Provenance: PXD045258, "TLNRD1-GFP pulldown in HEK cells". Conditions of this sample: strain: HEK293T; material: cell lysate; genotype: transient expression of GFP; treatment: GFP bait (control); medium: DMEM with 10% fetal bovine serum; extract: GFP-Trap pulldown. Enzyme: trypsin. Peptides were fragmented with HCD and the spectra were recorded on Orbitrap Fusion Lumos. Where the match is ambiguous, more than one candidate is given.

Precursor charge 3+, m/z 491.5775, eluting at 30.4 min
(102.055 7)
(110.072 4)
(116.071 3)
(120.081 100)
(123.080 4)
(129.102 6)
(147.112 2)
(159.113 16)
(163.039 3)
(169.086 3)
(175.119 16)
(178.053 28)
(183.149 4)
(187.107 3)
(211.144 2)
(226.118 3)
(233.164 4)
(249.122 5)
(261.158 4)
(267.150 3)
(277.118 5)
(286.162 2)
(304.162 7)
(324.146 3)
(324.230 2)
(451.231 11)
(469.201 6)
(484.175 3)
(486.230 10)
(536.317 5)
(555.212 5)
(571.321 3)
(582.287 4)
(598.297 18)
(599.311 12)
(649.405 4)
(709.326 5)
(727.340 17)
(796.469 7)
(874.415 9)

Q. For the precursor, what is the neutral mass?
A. The m/z less the proton mass (1.00728), all multiplied by 3, is 1471.711 Da.

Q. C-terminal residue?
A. Arginine [R].

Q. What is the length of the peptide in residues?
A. 11 residues.

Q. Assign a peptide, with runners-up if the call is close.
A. {"DKQNIFEFFER": 0.99}

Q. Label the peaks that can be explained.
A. 120.081 [imm. F] | 598.297 [y4] | 727.340 [y5] | 175.119 [y1] | 599.311 [b5] | 451.231 [y3] | 486.230 [b4] | 874.415 [y6] | 304.162 [y2] | 102.055 [imm. E] | 469.201 [b4-NH3] | 277.118 [internal FE] | 709.326 [y5-H2O] | 249.122 [internal FE-CO] | 233.164 [internal IF-CO] | 261.158 [internal IF] | 582.287 [b5-NH3] | 571.321 [a5] | 226.118 [y3++]